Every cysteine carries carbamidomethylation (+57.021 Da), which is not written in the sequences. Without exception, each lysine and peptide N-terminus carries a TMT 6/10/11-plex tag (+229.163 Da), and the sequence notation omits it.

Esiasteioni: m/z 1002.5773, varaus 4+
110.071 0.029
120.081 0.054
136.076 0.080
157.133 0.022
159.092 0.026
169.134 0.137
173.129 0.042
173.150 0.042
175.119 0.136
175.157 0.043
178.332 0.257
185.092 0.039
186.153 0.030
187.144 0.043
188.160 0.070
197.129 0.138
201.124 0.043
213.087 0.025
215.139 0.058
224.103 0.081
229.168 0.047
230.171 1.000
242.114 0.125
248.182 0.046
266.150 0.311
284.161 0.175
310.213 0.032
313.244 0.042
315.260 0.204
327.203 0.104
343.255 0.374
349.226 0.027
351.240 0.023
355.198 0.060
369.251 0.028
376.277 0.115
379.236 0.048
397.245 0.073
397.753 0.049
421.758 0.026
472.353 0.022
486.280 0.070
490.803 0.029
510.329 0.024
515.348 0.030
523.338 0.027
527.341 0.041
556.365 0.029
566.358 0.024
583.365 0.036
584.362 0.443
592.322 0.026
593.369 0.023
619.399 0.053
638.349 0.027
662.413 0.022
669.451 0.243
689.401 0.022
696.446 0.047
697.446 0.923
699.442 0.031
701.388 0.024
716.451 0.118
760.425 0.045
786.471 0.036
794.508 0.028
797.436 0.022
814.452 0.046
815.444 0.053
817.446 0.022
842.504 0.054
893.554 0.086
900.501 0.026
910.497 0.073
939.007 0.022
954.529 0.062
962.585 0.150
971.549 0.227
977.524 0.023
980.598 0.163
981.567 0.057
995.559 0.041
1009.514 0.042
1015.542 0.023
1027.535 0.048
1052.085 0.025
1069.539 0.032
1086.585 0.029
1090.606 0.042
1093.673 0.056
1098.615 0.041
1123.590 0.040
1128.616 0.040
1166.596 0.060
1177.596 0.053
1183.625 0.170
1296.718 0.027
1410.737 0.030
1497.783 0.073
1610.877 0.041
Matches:
1. LPSGLPVSLLTLYLDNNKISNIPDEYFKR (99%)
Chemical formula: C177[13C]12H303N40[15N]3O51
Calculated monoisotopic mass: 4006.2752 Da
Mass error: +1.2 ppm
Share of listed intensity explained: 73%
Organism: Homo sapiens
Residues the ladder does not order: P2-S3, V7-S8, L10-D15, N16-K18, S20-N21, Y26-K28
Labelled peaks:
ion	m/z
y1	175.119
y4	842.504
y4^2	421.758
y5	971.549
y5^2	486.280
y6	1086.585
y7	1183.625
y7^2	592.322
y8	1296.718
y10	1497.783
y11	1610.877
y14^2	1098.615
b1	343.255
b3	527.341
b4	584.362
b5	697.446
b6	794.508
b8	980.598
b9	1093.673
y2-17	515.348
y3-17	662.413
y5-17	954.529
y7-17	1166.596
y11-17^2	797.436
b4-18	566.358
b8-18	962.585
a1	315.260
a4	556.365
a5	669.451
internal-PV-28	169.134
internal-SL-28	173.129
internal-PS	185.092
internal-LT-28	187.144
internal-PV	197.129
internal-SL	201.124
internal-PD	213.087
internal-LT	215.139
internal-PSG-18	224.103
internal-PSG	242.114
internal-PVS-18	266.150
internal-PVS	284.161
internal-LPV	310.213
internal-PSGL	355.198
internal-LPVS	397.245
internal-PVSLL	510.329
internal-PDEYFK	1009.514
imm F	120.081
imm Y	136.076
whole tag	230.171

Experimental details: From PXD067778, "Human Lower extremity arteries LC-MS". Organism of origin: Homo sapiens. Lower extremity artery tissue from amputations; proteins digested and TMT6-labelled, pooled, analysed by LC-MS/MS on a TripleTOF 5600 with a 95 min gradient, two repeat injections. The sample: material: lower extremity artery. The peptides result from digestion with trypsin. MS instrument: TripleTOF 5600 | fragmentation: HCD.